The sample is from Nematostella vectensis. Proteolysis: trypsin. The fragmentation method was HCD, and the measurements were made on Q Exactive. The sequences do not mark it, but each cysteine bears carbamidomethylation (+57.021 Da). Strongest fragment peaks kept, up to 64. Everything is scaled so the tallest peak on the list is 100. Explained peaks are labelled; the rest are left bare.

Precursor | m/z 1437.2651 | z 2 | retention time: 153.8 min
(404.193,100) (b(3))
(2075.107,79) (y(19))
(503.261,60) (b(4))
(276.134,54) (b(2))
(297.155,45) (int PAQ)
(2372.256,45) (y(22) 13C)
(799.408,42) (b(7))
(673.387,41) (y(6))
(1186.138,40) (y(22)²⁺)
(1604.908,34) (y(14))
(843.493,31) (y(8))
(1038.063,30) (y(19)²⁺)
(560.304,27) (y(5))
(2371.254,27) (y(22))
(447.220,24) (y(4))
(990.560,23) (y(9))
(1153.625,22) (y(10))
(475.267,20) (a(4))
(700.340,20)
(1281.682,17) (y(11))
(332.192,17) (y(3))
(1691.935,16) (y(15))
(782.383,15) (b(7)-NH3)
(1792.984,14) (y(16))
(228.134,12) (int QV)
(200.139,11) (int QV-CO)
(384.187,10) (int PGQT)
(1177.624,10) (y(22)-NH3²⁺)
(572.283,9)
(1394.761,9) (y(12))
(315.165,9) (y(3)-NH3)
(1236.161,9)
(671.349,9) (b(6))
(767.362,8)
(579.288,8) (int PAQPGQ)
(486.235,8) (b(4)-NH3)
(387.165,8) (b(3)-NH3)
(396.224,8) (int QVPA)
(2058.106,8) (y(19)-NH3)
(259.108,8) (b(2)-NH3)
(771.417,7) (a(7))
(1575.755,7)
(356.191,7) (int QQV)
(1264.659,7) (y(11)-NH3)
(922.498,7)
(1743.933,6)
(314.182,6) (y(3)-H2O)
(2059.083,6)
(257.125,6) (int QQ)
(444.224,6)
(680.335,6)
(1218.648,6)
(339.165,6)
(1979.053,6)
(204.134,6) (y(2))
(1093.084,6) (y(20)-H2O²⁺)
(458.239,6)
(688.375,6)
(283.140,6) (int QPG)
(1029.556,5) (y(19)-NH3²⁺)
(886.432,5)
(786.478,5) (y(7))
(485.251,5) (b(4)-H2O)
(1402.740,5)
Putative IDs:
- FQQVPAQPGQTSPLLQYFGILLDQGK (99%)
Error: +1.2 ppm
Bond coverage: 19 of 25
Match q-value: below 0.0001
Taxon: Nematostella vectensis
Measured neutral mass: 2872.516 Da